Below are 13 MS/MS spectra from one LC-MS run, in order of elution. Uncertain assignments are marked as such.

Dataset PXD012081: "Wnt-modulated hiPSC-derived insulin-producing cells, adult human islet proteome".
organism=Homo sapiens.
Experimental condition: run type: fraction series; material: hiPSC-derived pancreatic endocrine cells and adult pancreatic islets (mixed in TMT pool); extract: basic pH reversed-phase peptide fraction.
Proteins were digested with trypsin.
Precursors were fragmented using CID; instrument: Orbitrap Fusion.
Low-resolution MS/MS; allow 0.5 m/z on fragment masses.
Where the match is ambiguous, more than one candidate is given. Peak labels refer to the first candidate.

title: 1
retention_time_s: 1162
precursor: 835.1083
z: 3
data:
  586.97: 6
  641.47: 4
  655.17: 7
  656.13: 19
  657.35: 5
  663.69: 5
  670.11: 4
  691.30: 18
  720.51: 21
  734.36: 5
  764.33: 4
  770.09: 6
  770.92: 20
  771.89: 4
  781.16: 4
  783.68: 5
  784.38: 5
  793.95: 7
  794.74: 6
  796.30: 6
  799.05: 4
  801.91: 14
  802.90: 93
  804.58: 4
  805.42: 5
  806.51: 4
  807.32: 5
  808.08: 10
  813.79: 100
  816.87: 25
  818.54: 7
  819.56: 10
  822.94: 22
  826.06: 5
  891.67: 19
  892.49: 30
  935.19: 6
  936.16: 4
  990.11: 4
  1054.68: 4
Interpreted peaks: 720.51 [y6], 793.95 [y14(2+)], 691.30 [b8(2+)], 990.11 [b14(2+)]
Candidate sequences:
1) (tmt)-EK(tmt)TVQQHAGETDPVTTM(ox)R selected as M+1 (55%)
2) something else (45%)

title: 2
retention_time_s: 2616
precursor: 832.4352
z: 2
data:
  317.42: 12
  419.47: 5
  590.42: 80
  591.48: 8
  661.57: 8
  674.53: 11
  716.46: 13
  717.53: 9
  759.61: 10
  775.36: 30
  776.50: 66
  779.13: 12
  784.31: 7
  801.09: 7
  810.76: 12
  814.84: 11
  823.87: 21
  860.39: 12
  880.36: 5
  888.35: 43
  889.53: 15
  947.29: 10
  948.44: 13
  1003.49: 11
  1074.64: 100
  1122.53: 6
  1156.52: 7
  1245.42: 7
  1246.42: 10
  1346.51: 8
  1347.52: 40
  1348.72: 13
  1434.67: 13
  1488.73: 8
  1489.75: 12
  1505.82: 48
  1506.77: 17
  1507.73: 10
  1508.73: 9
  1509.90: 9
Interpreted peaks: 776.50 [y7], 1003.49 [y9], 1074.64 [y10], 1246.42 [y12], 1347.52 [y13], 674.53 [y13(2+)], 317.42 [b1], 590.42 [b4], 775.36 [b6], 888.35 [b7], 1156.52 [b10], 1489.75 [b13], 860.39 [a7], 591.48 [b4 13C], 1348.72 [y13 13C]
Candidate sequences:
1) (tmt)-STGDANLPGNYGLR (99%)
Protein match: Bile salt-activated lipase (CEL, P19835)

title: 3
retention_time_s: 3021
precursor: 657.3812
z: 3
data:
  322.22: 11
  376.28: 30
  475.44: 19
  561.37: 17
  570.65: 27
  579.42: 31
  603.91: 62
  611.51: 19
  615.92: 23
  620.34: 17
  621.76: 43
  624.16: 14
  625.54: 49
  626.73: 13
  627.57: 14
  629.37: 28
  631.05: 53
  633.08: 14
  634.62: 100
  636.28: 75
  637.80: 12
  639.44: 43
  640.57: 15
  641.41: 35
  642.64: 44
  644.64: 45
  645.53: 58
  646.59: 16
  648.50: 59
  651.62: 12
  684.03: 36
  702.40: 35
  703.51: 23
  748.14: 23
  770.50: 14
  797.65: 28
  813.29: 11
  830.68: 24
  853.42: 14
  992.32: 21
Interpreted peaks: 376.28 [y1], 475.44 [y2], 702.40 [y4], 830.68 [y5], 770.50 [y11(2+)], 570.65 [b8(2+)], 634.62 [b9(2+)], 684.03 [b10(2+)], 748.14 [b11(2+)], 797.65 [b12(2+)], 561.37 [b8-18(2+)], 625.54 [b9-18(2+)]
Candidate sequences:
1) (tmt)-LSPPQYSHQVQVK(tmt) selected as M+1 (98%)
Protein match: Forkhead box protein P4 (FOXP4, Q8IVH2)

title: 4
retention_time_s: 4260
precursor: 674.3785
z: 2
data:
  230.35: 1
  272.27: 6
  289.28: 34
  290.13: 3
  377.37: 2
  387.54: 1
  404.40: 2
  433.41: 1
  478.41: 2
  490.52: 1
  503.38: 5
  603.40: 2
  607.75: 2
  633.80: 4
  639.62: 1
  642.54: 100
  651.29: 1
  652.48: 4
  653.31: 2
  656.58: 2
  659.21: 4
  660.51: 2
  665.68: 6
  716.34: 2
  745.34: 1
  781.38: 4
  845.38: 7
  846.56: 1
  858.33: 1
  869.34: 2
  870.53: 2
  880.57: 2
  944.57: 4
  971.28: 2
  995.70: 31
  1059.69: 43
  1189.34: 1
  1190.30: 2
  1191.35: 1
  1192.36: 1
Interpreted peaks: 289.28 [y2], 503.38 [y4], 377.37 [b1], 603.40 [b3], 845.38 [b5], 944.57 [b6], 1059.69 [b7], 272.27 [y2-17], 665.68 [p-18(2+)], 846.56 [b5 13C]
Candidate sequences:
1) (tmt)-M(ox)ILLEVN(deam)NR (98%)
Protein match: Actin-related protein 2/3 complex subunit 2 (ARPC2, O15144)

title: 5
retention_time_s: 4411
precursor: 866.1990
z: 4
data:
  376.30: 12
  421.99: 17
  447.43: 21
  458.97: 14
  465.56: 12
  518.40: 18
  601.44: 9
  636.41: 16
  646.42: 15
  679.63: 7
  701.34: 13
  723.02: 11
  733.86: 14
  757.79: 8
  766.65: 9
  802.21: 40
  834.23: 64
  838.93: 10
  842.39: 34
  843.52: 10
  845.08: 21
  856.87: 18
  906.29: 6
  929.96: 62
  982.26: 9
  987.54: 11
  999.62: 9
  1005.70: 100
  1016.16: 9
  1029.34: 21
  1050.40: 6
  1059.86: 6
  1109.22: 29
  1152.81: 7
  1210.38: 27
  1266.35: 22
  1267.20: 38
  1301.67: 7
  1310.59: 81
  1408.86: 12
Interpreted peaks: 376.30 [y1], 447.43 [y2], 518.40 [y3], 646.42 [y4], 842.39 [y6], 421.99 [y6(2+)], 465.56 [y7(2+)], 802.21 [y14(2+)], 458.97 [b6(2+)], 679.63 [b10(2+)], 723.02 [b11(2+)], 766.65 [b12(2+)], 987.54 [b16(2+)], 1016.16 [b17(2+)], 1059.86 [b18(2+)], 1109.22 [b19(2+)], 1152.81 [b20(2+)], 1210.38 [b21(2+)], 1310.59 [b23(2+)], 1050.40 [b18-18(2+)], 856.87 [b14-18(2+) or y15-18(2+)], 929.96 [b15(2+) or y16(2+)], 843.52 [y6 13C]
Candidate sequences:
1) (tmt)-ARPSQFPEQSSSAQQN(deam)GSVSDISPVQAAK(tmt) selected as M+1 (35%)
2) (tmt)-ARPSQFPEQ(deam)SSSAQQNGSVSDISPVQAAK(tmt) selected as M+1 (25%)
3) (tmt)-ARPSQ(deam)FPEQSSSAQQNGSVSDISPVQAAK(tmt) selected as M+1 (20%)
4) something else (20%)
Protein match: Kinesin-like protein KIF2A (KIF2A, O00139)

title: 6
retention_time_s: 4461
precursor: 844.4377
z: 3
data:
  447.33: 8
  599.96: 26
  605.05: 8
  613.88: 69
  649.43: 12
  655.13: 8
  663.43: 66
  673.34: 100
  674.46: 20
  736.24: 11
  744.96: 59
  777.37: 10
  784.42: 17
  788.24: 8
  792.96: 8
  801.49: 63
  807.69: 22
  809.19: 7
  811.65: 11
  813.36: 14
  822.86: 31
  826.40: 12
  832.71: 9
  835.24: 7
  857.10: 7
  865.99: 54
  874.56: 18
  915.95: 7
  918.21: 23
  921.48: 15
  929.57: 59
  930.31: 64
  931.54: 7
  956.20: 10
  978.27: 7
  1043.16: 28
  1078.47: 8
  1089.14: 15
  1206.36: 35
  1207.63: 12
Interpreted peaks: 447.33 [y2], 673.34 [y4], 930.31 [y6], 1206.36 [y8], 807.69 [y12(2+)], 921.48 [y14(2+)], 918.21 [b6], 1089.14 [b8], 613.88 [b9(2+)], 663.43 [b10(2+)], 744.96 [b11(2+)], 865.99 [b13(2+)], 929.57 [b14(2+)], 978.27 [b15(2+)], 1078.47 [b17(2+)], 605.05 [b9-17(2+) or b9-18(2+)], 736.24 [b11-17(2+) or b11-18(2+)], 801.49 [b12(2+) or y5], 1043.16 [b16(2+) or y7], 674.46 [y4 13C]
Candidate sequences:
1) (tmt)-SNVC(cam)IN(deam)GNHVYLEQPEAK(tmt) (85%)
2) (tmt)-SNVC(cam)INGN(deam)HVYLEQPEAK(tmt) (5%)
Protein match: Rab11 family-interacting protein 1 (RAB11FIP1, Q6WKZ4)

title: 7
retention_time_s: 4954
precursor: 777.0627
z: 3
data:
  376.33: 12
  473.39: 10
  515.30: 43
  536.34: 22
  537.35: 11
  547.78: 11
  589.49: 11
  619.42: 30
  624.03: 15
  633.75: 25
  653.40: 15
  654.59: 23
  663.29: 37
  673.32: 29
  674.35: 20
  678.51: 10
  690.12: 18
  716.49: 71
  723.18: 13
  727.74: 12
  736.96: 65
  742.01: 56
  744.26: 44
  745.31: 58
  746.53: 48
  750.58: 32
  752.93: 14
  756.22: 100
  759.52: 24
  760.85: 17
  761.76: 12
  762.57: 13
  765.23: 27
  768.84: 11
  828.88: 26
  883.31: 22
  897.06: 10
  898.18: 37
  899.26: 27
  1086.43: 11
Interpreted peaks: 376.33 [y1], 536.34 [y2], 673.32 [y3], 744.26 [y4], 898.18 [b6], 547.78 [b8(2+)], 663.29 [b10(2+)], 828.88 [b13(2+)], 897.06 [b14(2+)], 765.23 [b5-18], 589.49 [b9-18(2+)], 537.35 [y2 13C]
Candidate sequences:
1) (tmt)-TEGEHDPVTEFIAHC(cam)K(tmt) selected as M+1 (75%)
2) something else (25%)

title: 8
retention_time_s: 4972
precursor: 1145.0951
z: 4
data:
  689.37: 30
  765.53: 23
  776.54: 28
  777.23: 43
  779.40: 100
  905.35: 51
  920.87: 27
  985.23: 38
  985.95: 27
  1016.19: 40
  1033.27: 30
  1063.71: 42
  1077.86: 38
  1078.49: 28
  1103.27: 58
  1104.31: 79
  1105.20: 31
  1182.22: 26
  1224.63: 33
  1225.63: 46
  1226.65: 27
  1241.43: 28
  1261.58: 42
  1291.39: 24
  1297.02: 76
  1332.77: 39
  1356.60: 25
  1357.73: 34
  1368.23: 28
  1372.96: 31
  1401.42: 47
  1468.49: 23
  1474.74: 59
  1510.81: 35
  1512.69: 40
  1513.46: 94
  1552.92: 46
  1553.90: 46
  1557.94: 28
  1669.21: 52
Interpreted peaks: 689.37 [y4], 905.35 [y6], 1033.27 [y7], 1104.31 [y8], 1241.43 [y9], 1356.60 [y10], 765.53 [y20(3+)], 1372.96 [y35(3+)], 1103.27 [b9], 779.40 [b11(2+)], 920.87 [b14(2+)], 985.95 [b15(2+)], 1077.86 [b17(2+)], 1261.58 [b21(2+)], 1297.02 [b22(2+)], 1332.77 [b23(2+)], 1368.23 [b24(2+)], 1512.69 [b26(2+)], 1224.63 [b32(3+)], 1105.20 [y8 13C]
Candidate sequences:
1) (tmt)-GSSPQNTTTPK(tmt)PSVEGQQPAAAAAC(cam)EPVDHAQSESILK(tmt) selected as M+1 (95%)
Protein match: Inverted formin-2 (INF2, Q27J81)

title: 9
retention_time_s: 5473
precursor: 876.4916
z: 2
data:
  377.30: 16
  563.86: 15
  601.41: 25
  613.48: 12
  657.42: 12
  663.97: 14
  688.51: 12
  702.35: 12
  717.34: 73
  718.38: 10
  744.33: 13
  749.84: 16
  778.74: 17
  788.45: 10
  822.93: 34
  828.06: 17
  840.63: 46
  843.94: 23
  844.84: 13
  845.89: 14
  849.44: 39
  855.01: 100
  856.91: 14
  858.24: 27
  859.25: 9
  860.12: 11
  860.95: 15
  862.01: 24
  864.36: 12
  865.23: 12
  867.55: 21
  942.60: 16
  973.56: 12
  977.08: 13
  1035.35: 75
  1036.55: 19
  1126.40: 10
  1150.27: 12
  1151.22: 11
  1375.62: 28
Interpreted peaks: 601.41 [y3], 702.35 [y4], 865.23 [y5], 1035.35 [y7], 1375.62 [y10], 688.51 [y10(2+)], 377.30 [b1], 717.34 [b4], 867.55 [p-18(2+)], 718.38 [b4 13C]
Candidate sequences:
1) (tmt)-FPQN(deam)GLYTPQK(tmt) (99%)
Protein match: Phospholipid-transporting ATPase IF (ATP11B, Q9Y2G3)

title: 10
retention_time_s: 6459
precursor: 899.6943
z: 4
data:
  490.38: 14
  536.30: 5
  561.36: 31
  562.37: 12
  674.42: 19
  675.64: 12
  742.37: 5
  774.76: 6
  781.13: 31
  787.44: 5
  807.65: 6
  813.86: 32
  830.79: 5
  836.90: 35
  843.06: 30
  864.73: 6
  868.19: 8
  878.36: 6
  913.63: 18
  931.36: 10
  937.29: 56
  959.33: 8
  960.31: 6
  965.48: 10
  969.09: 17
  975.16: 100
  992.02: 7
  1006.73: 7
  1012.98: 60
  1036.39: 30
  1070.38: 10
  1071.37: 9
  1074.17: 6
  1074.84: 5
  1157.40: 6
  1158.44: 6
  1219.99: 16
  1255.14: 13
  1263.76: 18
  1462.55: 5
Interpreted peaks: 490.38 [y2], 561.36 [y3], 674.42 [y4], 787.44 [y5], 1006.73 [y16(2+)], 959.33 [b7], 843.06 [b13(2+)], 1219.99 [b19(2+)], 813.86 [b19(3+)], 1070.38 [y8 or b8-18], 562.37 [y3 13C], 960.31 [b7 13C]
Candidate sequences:
1) (tmt)-TALLESDEHTC(cam)PTC(cam)HQNDVSPDALIANK(tmt) selected as M+1 (35%)
2) (tmt)-TALLESDEHTC(cam)PTC(cam)HQN(deam)DVSPDALIANK(tmt) (30%)
3) (tmt)-TALLESDEHTC(cam)PTC(cam)HQ(deam)NDVSPDALIANK(tmt) (5%)
4) something else (30%)

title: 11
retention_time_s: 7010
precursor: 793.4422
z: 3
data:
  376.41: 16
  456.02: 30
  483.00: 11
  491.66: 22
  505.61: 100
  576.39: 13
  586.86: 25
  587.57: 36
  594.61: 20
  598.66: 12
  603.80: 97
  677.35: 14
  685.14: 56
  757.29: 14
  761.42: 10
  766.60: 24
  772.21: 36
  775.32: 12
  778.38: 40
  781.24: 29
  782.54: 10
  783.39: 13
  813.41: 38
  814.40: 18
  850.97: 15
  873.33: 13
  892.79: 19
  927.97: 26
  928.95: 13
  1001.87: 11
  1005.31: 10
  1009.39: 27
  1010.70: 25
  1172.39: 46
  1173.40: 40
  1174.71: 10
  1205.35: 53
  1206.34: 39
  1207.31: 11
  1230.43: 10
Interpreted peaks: 376.41 [y1], 576.39 [y3], 677.35 [y4], 778.38 [y5], 1205.35 [y9], 603.80 [y9(2+)], 685.14 [y10(2+)], 783.39 [y12(2+)], 813.41 [b6], 1172.39 [b9], 586.86 [b9(2+)], 850.97 [b14(2+)], 1001.87 [b17(2+)], 761.42 [y5-17], 927.97 [b16-18(2+)], 814.40 [b6 13C], 1173.40 [b9 13C], 1206.34 [y9 13C]
Candidate sequences:
1) (tmt)-IAALTNPVYPSDQTTAEK(tmt) selected as M+1 (98%)
Protein match: P2X purinoceptor 3 (P2RX3, P56373)

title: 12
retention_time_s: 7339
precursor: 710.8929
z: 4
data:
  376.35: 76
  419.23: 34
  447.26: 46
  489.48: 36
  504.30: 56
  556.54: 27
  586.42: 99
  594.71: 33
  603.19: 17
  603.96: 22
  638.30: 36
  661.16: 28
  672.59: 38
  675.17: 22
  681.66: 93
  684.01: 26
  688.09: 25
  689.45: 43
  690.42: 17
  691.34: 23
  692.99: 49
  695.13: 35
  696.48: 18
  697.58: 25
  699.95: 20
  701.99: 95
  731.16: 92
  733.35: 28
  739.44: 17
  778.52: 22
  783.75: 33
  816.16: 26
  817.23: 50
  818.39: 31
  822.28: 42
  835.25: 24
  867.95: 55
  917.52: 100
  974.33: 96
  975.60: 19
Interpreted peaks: 376.35 [y1], 489.48 [y2], 691.34 [y4], 681.66 [y11(2+)], 731.16 [y12(2+)], 783.75 [b13(2+)]
Candidate sequences:
1) (tmt)-TPVFQSSQTSSVSSVNPSVTTIK(tmt) selected as M+1 (90%)
Protein match: Golgin subfamily A member 5 (GOLGA5, Q8TBA6)

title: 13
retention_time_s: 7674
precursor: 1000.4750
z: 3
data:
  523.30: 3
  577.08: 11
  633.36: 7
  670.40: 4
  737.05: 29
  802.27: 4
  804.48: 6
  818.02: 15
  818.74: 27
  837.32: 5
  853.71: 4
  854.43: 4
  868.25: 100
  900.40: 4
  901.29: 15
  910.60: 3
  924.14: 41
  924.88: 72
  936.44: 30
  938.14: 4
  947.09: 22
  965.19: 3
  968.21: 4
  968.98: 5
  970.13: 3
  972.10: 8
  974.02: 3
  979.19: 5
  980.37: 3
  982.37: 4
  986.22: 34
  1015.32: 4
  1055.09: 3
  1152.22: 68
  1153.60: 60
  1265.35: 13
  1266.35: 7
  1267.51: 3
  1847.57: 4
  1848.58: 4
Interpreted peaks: 1055.09 [y9], 1152.22 [y10], 577.08 [y10(2+)], 1265.35 [y11], 523.30 [b3], 737.05 [b11(2+)], 818.74 [b12(2+)], 868.25 [b13(2+)], 1847.57 [b14], 924.88 [b14(2+)], 1266.35 [y11 13C], 1848.58 [b14 13C]
Candidate sequences:
1) (tmt)-GVHPDQETYTDYVIPC(cam)FDSVNSAR (90%)
Protein match: Leucine-rich PPR motif-containing protein, mitochondrial (LRPPRC, P42704)